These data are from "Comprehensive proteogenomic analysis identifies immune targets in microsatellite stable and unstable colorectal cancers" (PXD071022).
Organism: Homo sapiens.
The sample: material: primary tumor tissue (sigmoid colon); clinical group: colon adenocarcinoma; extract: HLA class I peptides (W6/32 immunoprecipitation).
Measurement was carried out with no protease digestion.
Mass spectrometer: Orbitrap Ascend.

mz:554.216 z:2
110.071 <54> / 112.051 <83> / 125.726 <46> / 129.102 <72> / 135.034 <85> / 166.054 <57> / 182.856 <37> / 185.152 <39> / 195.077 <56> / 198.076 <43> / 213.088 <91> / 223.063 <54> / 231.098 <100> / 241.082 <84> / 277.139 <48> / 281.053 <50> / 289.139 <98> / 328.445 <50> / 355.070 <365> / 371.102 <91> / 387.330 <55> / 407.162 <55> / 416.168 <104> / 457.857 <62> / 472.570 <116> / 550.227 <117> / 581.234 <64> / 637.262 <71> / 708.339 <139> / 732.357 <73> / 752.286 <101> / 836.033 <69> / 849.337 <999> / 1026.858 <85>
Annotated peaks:
110.071	immonium H
213.088	internal PD
231.098	a2
241.082	b2-H2O
416.168	y8-H2O²⁺
550.227	y5
581.234	internal PDSSGH
637.262	y6
752.286	y7
849.337	y8
Suggested sequence: EEPDSSGHSY, 0.90
Modified residues: none | Elemental formula: C45H62N12O21 | Calculated mass: 1106.4152 Da | Explained intensity: 48% | Backbone bonds with an ion: 4 of 9 | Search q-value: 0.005 | Source protein: Ectonucleotide pyrophosphatase/phosphodiesterase family member 1 (ENPP1, P22413) | Protein positions: 373-382 | Taxon: Homo sapiens | Order not shown by the fragments: S6-Y10